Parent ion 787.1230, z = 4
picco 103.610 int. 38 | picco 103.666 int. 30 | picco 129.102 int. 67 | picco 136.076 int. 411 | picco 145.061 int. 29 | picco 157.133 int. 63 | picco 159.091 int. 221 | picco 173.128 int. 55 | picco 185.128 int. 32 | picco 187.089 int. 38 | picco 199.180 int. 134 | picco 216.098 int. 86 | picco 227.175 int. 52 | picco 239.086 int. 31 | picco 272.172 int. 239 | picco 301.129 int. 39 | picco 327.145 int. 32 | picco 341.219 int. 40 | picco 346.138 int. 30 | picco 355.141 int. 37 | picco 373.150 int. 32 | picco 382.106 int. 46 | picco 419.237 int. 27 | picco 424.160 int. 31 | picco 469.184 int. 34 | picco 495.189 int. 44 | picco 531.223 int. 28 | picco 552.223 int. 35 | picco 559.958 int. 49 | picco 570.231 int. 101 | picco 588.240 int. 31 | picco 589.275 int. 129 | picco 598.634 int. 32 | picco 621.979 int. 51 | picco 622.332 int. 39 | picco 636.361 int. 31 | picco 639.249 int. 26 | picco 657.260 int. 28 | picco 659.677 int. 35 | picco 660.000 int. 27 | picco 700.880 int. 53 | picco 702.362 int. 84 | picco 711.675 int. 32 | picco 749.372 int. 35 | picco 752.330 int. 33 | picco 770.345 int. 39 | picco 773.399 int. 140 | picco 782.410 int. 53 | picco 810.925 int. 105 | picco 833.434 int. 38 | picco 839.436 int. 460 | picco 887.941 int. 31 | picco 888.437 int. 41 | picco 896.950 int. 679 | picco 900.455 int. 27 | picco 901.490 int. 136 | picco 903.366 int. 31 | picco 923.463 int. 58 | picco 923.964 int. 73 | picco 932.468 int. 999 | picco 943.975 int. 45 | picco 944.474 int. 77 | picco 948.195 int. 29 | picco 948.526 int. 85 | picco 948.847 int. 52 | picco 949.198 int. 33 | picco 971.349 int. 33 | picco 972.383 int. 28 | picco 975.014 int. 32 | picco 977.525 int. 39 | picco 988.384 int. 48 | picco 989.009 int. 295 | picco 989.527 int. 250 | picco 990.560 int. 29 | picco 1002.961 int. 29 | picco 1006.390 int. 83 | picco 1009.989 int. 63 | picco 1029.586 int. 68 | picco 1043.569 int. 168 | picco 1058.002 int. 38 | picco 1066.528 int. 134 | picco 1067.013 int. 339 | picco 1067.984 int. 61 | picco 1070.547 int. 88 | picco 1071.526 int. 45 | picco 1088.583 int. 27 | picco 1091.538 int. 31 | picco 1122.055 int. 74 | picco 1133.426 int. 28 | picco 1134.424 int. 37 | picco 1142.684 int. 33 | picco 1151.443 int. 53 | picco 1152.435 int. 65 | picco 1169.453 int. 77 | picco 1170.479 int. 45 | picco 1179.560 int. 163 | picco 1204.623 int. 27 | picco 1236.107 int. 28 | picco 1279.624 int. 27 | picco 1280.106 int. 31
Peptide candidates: {"EGWNTSIDCYLADGGYEELKKALGMEPR": "99%"}
Molecular formula: C137H209N35O46S2 | Precursor mass error: +3.1 ppm | Explained intensity: 67% | Bond coverage: 21 of 27 | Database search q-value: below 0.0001 | Source protein: NADH dehydrogenase (Quinone) (Amuc_1612, B2ULY8) | Protein positions: 26-53 | Taxon: Akkermansia muciniphila | Observed mass: 3144.463 Da
Ions assigned: 136.076 imm(Y) | 157.133 LA-CO internal | 159.091 imm(W) | 185.128 LA internal | 216.098 NT internal | 272.172 y2 | 301.129 WN internal | 355.141 b3-H2O | 373.150 b3 | 382.106 DCY internal | 469.184 b4-H2O | 495.189 IDCY internal | 559.958 y15(3+) | 570.231 b5-H2O | 588.240 b5 | 589.275 y5 | 621.979 y17(3+) | 636.361 y11(2+) | 657.260 b6-H2O | 659.677 y18(3+) | 700.880 y12(2+) | 702.362 y6 | 770.345 b7-H2O | 773.399 y7 | 782.410 y13(2+) | 810.925 y14(2+) | 839.436 y15(2+) | 887.941 y16-H2O(2+) | 888.437 y16-NH3(2+) | 896.950 y16(2+) | 901.490 y8 | 923.463 y17-H2O(2+) | 923.964 y17-NH3(2+) | 932.468 y17(2+) | 988.384 b9-H2O | 989.009 y18(2+) | 1006.390 b9 | 1029.586 y9 | 1070.547 y19(2+) | 1122.055 y20(2+) | 1142.684 y10 | 1151.443 b10-H2O | 1152.435 b10-NH3 | 1169.453 b10 | 1179.560 y21(2+) | 1236.107 y22(2+) | 1279.624 y23(2+)

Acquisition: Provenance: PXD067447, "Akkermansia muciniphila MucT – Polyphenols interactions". organism=Akkermansia muciniphila ATCC BAA-835. The sample: strain: MucT (ATCC BAA-835); material: cells; medium: basal medium; treatment: vehicle control; time: 21 h. The proteins were cleaved with trypsin. Spectra from Orbitrap Exploris 480, fragmentation method HCD.